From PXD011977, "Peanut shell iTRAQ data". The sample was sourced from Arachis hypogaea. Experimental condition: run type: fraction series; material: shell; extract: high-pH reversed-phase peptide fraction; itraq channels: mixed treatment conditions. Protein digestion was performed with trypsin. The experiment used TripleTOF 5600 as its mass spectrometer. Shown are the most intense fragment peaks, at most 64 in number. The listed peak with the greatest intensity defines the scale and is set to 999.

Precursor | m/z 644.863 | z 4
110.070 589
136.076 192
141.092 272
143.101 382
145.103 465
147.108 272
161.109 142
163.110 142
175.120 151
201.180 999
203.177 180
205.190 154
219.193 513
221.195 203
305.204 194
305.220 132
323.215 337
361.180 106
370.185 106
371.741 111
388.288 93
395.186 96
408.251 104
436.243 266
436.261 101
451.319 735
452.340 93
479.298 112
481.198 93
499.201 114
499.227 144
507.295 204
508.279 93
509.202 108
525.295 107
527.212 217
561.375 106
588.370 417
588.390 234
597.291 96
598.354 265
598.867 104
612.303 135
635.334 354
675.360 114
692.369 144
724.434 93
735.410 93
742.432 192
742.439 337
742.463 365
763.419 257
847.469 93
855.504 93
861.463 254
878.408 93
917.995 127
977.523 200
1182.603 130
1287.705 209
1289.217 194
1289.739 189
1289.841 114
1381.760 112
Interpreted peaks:
- y1+ +K(itraq8), 451.319
- y2+ +H, 588.370
- y4+ +PG, 742.463
- y11+, 1381.760
- b1+ +(itraq8)-M, 436.261
- b2+ +A, 507.295
- b4+ +QG, 692.369
- b5+ +A, 763.419
- b6++ +K(itraq8), 598.354
- b12++, 861.463
- b13++ +L, 917.995
- a1+, 408.251
- a2+, 479.298
- PGEGGE internal, 527.212
- H immonium, 110.070
Possible peptides: {"(itraq8)-MAQGAK(itraq8)PGEGGELPGHK(itraq8)": 0.99}
Modifications: an iTRAQ 8-plex tag on the N-terminus, an iTRAQ 8-plex tag on K6 and an iTRAQ 8-plex tag on K17
Calculated mass: 2575.4309 Da
Intensity explained: 30%
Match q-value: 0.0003
Precursor neutral mass: 2575.423 Da
Order taken from the database: Q3-G4, P7-E12, P14-G15